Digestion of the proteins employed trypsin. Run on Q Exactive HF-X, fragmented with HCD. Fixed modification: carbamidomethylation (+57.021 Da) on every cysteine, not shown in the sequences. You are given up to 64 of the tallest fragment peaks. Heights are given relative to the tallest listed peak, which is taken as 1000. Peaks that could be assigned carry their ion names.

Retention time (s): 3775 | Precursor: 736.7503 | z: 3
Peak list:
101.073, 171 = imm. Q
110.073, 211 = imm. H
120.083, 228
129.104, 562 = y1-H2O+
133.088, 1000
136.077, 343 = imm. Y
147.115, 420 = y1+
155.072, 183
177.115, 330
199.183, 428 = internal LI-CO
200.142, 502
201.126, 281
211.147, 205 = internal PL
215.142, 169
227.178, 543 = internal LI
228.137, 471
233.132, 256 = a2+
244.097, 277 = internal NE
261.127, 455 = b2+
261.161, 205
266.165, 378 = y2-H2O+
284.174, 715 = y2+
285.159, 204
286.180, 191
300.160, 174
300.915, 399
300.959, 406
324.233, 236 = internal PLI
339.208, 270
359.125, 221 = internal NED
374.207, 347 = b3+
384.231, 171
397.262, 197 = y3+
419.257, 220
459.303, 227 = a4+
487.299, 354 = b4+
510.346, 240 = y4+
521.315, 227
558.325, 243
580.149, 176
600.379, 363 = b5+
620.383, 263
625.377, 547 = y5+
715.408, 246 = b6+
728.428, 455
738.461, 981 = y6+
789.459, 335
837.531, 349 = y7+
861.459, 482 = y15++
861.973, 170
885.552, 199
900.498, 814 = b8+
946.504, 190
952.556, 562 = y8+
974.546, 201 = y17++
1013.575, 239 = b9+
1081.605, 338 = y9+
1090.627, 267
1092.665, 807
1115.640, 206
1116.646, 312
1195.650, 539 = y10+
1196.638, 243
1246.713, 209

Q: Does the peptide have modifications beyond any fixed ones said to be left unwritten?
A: No.

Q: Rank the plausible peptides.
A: YPLIIDGQINEDVLDLIHK
Chance of being right: 0.90
Likely interfering peptide: QVGVEDLIVFINK (2+), giving b2+ 228.14, y2+ 261.16, b3+ 285.16, b4+ 384.23, y4+ 521.32, y5+ 620.38, y9+ 1090.63, y11+ 1246.71